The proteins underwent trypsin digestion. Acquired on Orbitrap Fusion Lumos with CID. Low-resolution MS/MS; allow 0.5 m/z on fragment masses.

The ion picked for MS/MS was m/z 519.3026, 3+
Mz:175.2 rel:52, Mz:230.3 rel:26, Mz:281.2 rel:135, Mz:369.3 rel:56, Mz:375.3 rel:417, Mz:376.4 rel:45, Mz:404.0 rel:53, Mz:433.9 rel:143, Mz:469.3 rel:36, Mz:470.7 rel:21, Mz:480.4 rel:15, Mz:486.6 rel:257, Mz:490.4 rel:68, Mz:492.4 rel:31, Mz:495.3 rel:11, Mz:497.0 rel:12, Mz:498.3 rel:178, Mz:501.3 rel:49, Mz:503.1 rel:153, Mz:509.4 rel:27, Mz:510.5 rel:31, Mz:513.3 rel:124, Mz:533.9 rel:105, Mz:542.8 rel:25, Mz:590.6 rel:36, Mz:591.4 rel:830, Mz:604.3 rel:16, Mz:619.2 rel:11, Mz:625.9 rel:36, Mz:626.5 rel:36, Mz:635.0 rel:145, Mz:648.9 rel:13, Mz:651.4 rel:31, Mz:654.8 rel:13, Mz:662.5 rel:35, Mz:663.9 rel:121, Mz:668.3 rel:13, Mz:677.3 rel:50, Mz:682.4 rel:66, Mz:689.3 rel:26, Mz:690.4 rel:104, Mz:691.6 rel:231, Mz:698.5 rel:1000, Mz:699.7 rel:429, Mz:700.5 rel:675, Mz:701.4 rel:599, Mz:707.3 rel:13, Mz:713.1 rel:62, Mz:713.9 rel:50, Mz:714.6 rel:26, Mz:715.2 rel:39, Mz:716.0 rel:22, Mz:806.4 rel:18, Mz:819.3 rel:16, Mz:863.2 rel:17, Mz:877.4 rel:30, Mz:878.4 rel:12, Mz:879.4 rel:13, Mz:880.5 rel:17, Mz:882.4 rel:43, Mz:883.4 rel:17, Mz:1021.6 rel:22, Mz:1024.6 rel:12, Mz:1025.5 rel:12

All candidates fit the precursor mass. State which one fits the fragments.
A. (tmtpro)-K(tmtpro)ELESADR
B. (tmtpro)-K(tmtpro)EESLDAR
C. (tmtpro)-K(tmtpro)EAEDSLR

(tmtpro)-K(tmtpro)EAEDSLR, labeled C. How many b and y ions does each candidate match? 7 for A, 8 for B and 13 for C.

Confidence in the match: 0.99
Assignments: 175.2 (y1) | 375.3 (y3) | 490.4 (y4) | 690.4 (y6) | 369.3 (b1(2+)) | 433.9 (b2(2+)) | 533.9 (b4(2+)) | 591.4 (b5(2+)) | 635.0 (b6(2+)) | 691.6 (b7(2+)) | 513.3 (precursor-H2O(3+)) | 376.4 (y3 13C)